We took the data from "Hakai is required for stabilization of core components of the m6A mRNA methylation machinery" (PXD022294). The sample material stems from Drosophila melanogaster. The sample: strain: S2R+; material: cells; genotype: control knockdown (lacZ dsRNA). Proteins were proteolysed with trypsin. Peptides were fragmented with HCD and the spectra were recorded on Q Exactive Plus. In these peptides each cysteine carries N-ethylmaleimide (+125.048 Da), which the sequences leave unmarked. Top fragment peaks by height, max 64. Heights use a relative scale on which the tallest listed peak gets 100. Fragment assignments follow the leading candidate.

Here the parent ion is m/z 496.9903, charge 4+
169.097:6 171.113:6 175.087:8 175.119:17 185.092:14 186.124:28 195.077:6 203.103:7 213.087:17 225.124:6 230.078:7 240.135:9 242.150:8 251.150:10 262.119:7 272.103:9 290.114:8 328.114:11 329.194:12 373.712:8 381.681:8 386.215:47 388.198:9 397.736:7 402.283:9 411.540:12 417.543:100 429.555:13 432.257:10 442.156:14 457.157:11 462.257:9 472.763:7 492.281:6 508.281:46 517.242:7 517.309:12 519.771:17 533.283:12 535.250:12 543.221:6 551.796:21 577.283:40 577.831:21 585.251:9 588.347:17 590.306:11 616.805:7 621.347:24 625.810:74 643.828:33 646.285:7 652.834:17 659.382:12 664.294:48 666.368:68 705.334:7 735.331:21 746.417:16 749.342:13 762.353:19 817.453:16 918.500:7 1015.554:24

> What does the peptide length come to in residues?
The peptide has 17 residues.

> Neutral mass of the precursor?
M = (m/z − 1.00728) × 4 = 1983.932 Da.

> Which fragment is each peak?
169.097 → internal AP
171.113 → internal GL
175.119 → y_1
185.092 → internal PD-CO
213.087 → internal PD
328.114 → internal PDD
388.198 → b_3-H2O
397.736 → y_7++
417.543 → y_11+++
432.257 → y_4
457.157 → internal PDDE
462.257 → y_8++
517.242 → b_4-H2O
519.771 → y_9++
535.250 → b_4
577.283 → y_10++
585.251 → internal PDDEK
616.805 → y_11-H2O++
625.810 → y_11++
646.285 → b_5-H2O
664.294 → b_5
666.368 → y_6
735.331 → b_6

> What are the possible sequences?
  KNYEEAPDDEKPHSGLR (0.99)

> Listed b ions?
b4, b5 and b6.

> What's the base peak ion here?
m/z 417.543 is labelled y_11+++, which refers to the last 11 residues (PDDEKPHSGLR), charge 3+.

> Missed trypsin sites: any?
Missed after K1; count 1.

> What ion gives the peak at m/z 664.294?
At m/z 664.294 the ion is b_5, which denotes the first 5 residues (KNYEE), charge 1+.